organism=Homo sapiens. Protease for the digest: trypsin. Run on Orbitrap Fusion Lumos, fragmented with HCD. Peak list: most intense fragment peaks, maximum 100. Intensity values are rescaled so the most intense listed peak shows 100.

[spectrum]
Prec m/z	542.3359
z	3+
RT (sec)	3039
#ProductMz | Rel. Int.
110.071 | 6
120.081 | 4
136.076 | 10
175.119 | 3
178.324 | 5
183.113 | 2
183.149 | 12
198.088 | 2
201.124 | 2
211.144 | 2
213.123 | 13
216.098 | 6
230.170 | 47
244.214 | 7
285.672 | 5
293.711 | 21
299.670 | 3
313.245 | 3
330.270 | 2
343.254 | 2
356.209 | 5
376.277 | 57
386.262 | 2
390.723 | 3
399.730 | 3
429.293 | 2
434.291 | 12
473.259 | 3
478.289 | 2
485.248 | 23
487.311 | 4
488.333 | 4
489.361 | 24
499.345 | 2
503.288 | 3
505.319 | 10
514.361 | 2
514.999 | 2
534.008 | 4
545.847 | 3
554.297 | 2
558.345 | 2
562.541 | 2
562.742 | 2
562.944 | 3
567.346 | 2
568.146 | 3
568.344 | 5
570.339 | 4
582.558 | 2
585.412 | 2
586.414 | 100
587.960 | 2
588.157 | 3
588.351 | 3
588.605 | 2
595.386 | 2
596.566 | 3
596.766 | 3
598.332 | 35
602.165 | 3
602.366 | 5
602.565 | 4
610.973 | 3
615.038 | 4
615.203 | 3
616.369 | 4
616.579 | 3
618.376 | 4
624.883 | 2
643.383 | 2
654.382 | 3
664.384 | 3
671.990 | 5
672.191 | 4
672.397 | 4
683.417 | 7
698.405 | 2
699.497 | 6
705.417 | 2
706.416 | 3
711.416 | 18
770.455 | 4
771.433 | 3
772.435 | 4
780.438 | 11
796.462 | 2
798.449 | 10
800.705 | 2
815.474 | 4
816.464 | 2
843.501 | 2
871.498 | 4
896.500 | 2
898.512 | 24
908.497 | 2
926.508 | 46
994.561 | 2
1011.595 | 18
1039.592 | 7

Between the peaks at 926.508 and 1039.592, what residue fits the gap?
The separation is 113.084, consistent with leucine or isoleucine (L/I) at residue mass 113.084.

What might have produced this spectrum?
RAQEILSQLPIK[TMT6plex]
Reliability: very strong

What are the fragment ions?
[(183.113, "internal LS-H2O"), (183.149, "internal LP-CO"), (198.088, "internal SQ-H2O"), (201.124, "internal LS"), (211.144, "internal LP"), (216.098, "internal SQ"), (230.170, "cleaved tag"), (293.711, "y3++"), (299.670, "b5++"), (356.209, "b3+"), (376.277, "y1+"), (390.723, "b7-H2O++"), (399.730, "b7++"), (485.248, "b4+"), (489.361, "y2+"), (570.339, "a5+"), (586.414, "y3+"), (598.332, "b5+"), (616.369, "b11-H2O++"), (683.417, "a6+"), (699.497, "y4+"), (711.416, "b6+"), (770.455, "a7+"), (780.438, "b7-H2O+"), (798.449, "b7+"), (898.512, "a8+"), (908.497, "b8-H2O+"), (926.508, "b8+"), (1011.595, "a9+"), (1039.592, "b9+")]

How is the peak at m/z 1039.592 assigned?
m/z 1039.592 represents b9+, namely the first 9 residues (RAQEILSQL), charge 1+.

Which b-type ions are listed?
b3, b4, b5, b6, b7, b8 and b9.

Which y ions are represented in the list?
y1, y2, y3 and y4.

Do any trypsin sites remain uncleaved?
Cleavage did not occur after R1; the total is 1.